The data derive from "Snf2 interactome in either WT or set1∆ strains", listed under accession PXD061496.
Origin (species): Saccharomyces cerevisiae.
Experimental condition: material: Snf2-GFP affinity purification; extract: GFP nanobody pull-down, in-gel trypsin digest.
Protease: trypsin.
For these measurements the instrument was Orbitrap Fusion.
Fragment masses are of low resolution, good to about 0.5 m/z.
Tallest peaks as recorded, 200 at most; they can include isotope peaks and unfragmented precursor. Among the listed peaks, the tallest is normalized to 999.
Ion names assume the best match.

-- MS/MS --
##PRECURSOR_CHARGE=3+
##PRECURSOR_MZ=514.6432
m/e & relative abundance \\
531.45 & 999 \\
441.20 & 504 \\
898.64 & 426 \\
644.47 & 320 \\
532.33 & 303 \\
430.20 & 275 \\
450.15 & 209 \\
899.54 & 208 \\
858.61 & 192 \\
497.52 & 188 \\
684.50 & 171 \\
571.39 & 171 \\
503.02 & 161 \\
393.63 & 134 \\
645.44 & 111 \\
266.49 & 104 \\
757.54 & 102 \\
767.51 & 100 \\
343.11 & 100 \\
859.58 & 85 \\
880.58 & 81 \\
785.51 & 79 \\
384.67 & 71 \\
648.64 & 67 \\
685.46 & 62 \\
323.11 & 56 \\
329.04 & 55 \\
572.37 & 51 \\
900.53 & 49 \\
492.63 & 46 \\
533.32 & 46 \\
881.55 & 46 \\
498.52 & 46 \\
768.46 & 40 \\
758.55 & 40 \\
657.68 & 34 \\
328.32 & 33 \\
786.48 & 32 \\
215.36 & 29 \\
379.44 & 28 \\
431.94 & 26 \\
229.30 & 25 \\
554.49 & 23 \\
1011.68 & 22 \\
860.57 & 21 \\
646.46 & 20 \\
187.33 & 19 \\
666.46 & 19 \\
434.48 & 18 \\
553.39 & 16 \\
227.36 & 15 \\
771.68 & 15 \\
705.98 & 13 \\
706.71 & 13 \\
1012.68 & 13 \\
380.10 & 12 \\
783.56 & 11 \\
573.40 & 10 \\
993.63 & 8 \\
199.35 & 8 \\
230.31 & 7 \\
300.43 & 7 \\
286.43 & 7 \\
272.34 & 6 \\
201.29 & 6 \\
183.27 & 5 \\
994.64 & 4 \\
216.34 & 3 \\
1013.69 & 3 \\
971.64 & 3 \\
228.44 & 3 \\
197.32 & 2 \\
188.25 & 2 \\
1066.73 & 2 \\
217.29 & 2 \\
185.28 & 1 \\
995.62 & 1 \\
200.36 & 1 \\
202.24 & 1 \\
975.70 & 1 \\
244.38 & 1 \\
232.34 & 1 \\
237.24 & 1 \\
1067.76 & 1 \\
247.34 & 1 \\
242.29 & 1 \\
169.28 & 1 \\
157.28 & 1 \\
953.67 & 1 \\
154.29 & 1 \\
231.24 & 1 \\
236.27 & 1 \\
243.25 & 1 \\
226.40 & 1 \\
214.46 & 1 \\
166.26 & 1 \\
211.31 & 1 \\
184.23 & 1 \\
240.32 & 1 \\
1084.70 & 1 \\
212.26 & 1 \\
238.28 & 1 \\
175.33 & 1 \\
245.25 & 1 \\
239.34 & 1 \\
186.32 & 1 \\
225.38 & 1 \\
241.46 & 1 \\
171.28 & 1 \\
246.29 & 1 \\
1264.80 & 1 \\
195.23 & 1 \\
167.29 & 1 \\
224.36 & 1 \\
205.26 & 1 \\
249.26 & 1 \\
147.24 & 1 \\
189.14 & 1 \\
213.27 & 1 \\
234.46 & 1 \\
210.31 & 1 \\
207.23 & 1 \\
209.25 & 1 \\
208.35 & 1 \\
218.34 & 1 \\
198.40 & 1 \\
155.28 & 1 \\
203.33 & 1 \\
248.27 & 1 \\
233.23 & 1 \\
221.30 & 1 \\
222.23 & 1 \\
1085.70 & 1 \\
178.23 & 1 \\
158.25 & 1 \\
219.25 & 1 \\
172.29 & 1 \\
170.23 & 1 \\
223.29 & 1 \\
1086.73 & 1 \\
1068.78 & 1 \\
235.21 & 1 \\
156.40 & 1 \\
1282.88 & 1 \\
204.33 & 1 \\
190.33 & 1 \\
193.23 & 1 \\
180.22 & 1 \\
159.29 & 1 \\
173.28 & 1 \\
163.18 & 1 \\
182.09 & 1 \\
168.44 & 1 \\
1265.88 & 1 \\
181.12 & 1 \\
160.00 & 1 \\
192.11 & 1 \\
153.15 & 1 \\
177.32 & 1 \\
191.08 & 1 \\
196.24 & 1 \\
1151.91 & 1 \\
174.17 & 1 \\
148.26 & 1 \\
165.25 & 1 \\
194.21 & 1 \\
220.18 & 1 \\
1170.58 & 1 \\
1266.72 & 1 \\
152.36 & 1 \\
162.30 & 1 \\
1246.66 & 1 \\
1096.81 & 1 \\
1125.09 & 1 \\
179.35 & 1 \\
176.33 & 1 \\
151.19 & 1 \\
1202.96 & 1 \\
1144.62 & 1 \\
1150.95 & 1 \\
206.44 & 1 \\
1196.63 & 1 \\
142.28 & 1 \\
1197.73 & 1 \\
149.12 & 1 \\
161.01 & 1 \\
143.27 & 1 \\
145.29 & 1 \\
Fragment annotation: 531.45 = y_5, 266.49 = y_5^2, 644.47 = y_6, 757.54 = y_7, 379.44 = y_7^2, 858.61 = y_8, 430.20 = y_8^2, 657.68 = y_12^2, 229.30 = b_2, 571.39 = b_5, 684.50 = b_6, 785.51 = b_7, 393.63 = b_7^2, 898.64 = b_8, 450.15 = b_8^2, 1011.68 = b_9, 648.64 = y_12-H2O^2, 767.51 = b_7-H2O, 880.58 = b_8-H2O, 497.52 = b_9-H2O^2, 441.20 = b_4-NH3 or b_8-H2O^2, 532.33 = y_5 isotope, 572.37 = b_5 isotope, 645.44 = y_6 isotope, 685.46 = b_6 isotope, 758.55 = y_7 isotope, 786.48 = b_7 isotope, 859.58 = y_8 isotope, 899.54 = b_8 isotope, 1012.68 = b_9 isotope
Peptide candidates:
1. LDTQLITLLPSSLK (confident, 99%)
Formula: C70H124N16O22
Mass error: +0.1 ppm
Explained intensity: 82%
Cleavages seen: 6 of 13
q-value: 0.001
Protein match: Transcription regulatory protein SNF12 (SNF12, P53628)
Residues: 381-394
Taxon: Saccharomyces cerevisiae
Neutral mass: 1540.908 Da
Order taken from the database: L1-D2, T3-L5, P10-K14